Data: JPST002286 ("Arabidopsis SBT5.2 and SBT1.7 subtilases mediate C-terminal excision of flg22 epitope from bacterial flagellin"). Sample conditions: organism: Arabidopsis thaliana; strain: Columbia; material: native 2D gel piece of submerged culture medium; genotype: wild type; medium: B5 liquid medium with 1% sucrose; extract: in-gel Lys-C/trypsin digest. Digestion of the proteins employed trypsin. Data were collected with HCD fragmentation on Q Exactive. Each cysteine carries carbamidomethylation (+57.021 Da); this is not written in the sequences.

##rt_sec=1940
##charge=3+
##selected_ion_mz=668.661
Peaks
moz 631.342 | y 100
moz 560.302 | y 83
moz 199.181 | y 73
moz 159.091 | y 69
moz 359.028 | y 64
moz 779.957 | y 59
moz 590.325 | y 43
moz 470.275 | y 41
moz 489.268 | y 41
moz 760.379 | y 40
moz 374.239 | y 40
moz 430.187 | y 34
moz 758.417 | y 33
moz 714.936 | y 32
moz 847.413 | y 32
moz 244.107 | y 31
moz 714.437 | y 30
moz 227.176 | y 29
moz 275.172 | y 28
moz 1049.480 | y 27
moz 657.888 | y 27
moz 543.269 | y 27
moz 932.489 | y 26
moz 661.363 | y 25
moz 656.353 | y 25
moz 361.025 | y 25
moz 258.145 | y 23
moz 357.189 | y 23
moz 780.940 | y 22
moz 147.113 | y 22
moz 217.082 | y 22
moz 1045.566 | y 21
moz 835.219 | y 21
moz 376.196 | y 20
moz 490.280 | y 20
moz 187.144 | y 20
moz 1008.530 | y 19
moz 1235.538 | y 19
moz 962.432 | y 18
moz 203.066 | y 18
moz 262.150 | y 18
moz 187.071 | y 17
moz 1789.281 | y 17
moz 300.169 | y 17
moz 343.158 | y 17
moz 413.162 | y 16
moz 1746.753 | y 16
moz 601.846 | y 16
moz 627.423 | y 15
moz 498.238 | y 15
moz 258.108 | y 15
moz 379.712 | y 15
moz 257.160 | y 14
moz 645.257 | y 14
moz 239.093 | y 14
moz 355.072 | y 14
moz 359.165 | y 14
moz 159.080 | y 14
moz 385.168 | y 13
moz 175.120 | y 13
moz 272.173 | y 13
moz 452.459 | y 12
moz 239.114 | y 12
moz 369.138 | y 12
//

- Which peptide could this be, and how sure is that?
  ILWGWIGESDSEAADVQK
Posterior probability: 99%

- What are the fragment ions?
  y1 = 147.113; imm(W) = 159.091; internal GE = 187.071; a2 = 199.181; internal SD = 203.066; internal ES = 217.082; b2 = 227.176; internal WG = 244.107; y2-H2O = 257.160; internal AAD = 258.108; y2-NH3 = 258.145; internal LW-CO = 272.173; y2 = 275.172; internal LW = 300.169; internal DVQ = 343.158; internal LWG = 357.189; y3 = 374.239; internal WGW = 430.187; b4 = 470.275; y4 = 489.268; y5-NH3 = 543.269; y5 = 560.302; y6 = 631.342; b5 = 656.353; y7 = 760.379; y8 = 847.413; y9 = 962.432; y10 = 1049.480; y12 = 1235.538